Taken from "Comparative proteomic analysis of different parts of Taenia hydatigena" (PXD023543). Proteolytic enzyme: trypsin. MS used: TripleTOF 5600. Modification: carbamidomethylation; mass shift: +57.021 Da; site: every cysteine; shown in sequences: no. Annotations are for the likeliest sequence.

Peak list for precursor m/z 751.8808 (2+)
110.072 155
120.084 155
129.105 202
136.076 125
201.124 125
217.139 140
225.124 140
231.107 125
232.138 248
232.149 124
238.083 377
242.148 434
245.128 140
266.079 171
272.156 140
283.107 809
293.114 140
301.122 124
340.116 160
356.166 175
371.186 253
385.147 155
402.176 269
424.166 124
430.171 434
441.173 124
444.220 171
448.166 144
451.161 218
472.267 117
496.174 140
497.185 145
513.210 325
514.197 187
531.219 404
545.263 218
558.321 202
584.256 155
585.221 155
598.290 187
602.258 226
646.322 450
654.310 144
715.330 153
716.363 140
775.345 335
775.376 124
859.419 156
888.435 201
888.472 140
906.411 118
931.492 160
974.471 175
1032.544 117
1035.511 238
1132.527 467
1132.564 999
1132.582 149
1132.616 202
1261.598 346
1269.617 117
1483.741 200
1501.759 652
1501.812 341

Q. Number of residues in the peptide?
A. Residues: 13.

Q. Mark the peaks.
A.
ion	m/z
y2	232.138
y4	444.220
y5	545.263
y6	646.322
y7	775.345
y8	888.435
y9	1035.511
y10	1132.564
y11	1261.598
b2	242.148
b3	371.186
b2-NH3	225.124
b5-NH3	598.290

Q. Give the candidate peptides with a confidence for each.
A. LQEPFLETTPDGR 90%